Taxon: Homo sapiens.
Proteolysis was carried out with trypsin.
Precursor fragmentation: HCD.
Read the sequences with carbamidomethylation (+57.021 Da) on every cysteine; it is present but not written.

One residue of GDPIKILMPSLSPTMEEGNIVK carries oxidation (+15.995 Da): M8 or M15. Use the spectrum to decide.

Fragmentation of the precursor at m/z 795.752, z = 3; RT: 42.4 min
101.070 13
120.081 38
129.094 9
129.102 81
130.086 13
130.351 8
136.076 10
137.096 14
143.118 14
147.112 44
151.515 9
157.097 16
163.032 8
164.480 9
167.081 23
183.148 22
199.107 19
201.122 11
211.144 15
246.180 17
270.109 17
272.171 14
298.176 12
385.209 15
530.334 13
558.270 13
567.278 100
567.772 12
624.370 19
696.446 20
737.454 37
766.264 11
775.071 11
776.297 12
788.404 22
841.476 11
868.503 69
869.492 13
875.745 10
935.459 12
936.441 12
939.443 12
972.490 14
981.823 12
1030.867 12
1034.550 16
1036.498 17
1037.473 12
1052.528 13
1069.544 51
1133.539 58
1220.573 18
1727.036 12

Assigned site M15: GDPIKILMPSLSPTM(+15.99)EEGNIVK. Fits M15, not M8: y10(2+) at 567.278, b8 at 868.503 and y10 at 1133.539.

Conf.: 0.99
Peak labels: 567.278 = y10(2+), 129.102 = y1-H2O, 868.503 = b8, 1133.539 = y10, 1069.544 = y10-CH4SO, 147.112 = y1, 737.454 = b7, 788.404 = y7, 183.148 = PI-CO internal, 696.446 = PIKILM internal, 199.107 = PT internal, 624.370 = b6, 1220.573 = y11, 270.109 = b3, 1036.498 = y9, 246.180 = y2, 1034.550 = b10-H2O, 385.209 = PSLS internal, 211.144 = PI internal, 530.334 = y5, 130.086 = y1-NH3, 558.270 = y10-H2O(2+), 935.459 = y8, 298.176 = PSL internal, 201.122 = SL internal